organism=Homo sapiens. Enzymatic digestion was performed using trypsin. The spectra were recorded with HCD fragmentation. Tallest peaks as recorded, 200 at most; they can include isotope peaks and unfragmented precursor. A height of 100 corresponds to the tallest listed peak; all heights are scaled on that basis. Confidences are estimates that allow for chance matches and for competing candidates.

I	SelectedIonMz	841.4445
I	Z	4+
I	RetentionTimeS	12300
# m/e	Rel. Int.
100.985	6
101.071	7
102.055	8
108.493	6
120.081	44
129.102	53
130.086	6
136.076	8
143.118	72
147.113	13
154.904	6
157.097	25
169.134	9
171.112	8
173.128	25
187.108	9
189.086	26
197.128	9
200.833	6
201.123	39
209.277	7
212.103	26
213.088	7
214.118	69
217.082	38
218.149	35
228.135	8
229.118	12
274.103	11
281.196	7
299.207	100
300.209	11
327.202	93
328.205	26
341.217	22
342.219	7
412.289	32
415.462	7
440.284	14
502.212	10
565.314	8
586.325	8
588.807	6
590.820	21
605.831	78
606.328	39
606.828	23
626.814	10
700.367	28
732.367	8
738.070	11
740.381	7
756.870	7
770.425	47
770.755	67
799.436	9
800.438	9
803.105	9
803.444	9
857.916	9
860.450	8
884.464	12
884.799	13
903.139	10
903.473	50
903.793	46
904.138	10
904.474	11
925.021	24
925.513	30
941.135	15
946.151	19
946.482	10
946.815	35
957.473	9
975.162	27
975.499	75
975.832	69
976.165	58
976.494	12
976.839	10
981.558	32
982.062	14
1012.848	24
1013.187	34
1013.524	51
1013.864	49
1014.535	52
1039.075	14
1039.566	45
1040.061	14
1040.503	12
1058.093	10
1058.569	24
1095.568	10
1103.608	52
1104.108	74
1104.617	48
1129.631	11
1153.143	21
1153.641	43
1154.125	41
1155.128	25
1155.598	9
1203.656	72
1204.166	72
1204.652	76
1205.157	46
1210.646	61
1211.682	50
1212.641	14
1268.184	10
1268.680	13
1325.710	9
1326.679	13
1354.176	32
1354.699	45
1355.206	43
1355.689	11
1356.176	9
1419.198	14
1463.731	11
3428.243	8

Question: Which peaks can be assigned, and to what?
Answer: 147.113 [y1]; 218.149 [y2]; 586.325 [y5]; 700.367 [y6]; 799.436 [y7]; 1014.535 [y9]; 1210.646 [y11]; 605.831 [y11++]; 925.021 [y17++]; 981.558 [y18++]; 1039.075 [y19++]; 1103.608 [y20++]; 1153.143 [y21++]; 1203.656 [y22++]; 1268.184 [y23++]; 1325.710 [y24++]; 1354.176 [y25++]; 903.139 [y25+++]; 946.151 [y26+++]; 975.162 [y27+++]; 1012.848 [y28+++]; 157.097 [b2]; 214.118 [b3]; 327.202 [b4]; 440.284 [b5]; 130.086 [y1-NH3]; 201.123 [y2-NH3]; 1095.568 [y10-H2O]; 1040.503 [b11-H2O]; 129.102 [a2]; 299.207 [a4]; 412.289 [a5]; 274.103 [int SEG]; 341.217 [int LNI]; 101.071 [imm. Q]; 102.055 [imm. E]; 300.209 [a4 M+1]; 328.205 [b4 M+1]; 342.219 [int LNI M+1]; 606.328 [y11++ M+1]; 606.828 [y11++ M+2]; 800.438 [y7 M+1]; 946.482 [y26+++ M+1]; 975.499 [y27+++ M+1]; 975.832 [y27+++ M+2]; 976.165 [y27+++ M+3]; 982.062 [y18++ M+1]; 1013.187 [y28+++ M+1]; 1013.524 [y28+++ M+2]; 1013.864 [y28+++ M+3]; 1104.108 [y20++ M+1]; 1104.617 [y20++ M+2]; 1153.641 [y21++ M+1]; 1204.166 [y22++ M+1]; 1268.680 [y23++ M+1]

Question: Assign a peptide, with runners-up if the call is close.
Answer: GVGIISEGN(deam)ETVEDIAARLNIPVSQVNPRDAK
Probability correct: 98%
Alternative assignments: -

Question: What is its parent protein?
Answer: Sodium/potassium-transporting ATPase subunit alpha-1 (ATP1A1, P05023), residues 630 to 661; number of other genes with the same peptide: 1.